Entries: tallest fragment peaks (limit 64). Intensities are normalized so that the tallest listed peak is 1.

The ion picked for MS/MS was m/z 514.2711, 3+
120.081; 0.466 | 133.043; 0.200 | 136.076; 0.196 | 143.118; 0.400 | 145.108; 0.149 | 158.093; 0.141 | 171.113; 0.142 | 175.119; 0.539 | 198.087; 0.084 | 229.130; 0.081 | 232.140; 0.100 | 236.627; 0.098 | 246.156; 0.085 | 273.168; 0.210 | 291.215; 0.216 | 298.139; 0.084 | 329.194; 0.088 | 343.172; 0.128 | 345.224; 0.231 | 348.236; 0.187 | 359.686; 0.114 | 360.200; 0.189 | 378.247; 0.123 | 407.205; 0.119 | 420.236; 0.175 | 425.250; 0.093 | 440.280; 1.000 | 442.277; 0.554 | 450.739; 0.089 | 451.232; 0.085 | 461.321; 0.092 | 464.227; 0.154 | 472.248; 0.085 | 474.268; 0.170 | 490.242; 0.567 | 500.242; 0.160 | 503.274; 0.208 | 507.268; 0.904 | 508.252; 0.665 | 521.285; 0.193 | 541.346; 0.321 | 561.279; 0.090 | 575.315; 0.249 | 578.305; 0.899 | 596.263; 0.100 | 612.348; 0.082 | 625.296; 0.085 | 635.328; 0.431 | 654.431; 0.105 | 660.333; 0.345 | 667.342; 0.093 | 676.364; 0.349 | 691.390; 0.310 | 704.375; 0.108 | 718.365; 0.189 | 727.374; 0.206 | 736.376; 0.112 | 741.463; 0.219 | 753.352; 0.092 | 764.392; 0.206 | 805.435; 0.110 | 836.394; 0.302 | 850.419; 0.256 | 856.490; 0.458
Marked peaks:
- imm. F, 120.081
- cleaved tag, 145.108
- y1-NH3, 158.093
- y1, 175.119
- y2-NH3, 229.130
- y2, 246.156
- b1, 273.168
- y3-NH3, 343.172
- y3, 360.200
- b2, 420.236
- y4-NH3, 490.242
- b3-H2O, 503.274
- y4, 507.268
- b3, 521.285
- y5, 578.305
- b4, 635.328
- y6, 691.390
- b5-H2O, 718.365
- b5, 736.376
- y7, 805.435
- b6, 850.419
Possible peptides:
1. [+144.1021]-QFTNTNLAFNAR: 99%
Formula: C65[13C]3H105N20[15N]O20; Theoretical neutral mass: 1539.7916 Da; Share of listed intensity explained: 42%; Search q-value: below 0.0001; From protein: Tektin-5 (Tekt5, G5E8A8); Position in protein: 335-346; Protein's organism: Mus musculus; Order not shown by the fragments: none

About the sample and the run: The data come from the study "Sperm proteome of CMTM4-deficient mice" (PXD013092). Sample from Mus musculus. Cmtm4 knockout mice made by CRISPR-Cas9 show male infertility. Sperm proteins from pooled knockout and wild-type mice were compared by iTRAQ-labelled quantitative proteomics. Conditions of this sample: material: sperm; itraq mix: Cmtm4 knockout and wild type. Proteins were cut into peptides with trypsin. The mass spectrometer was Q Exactive.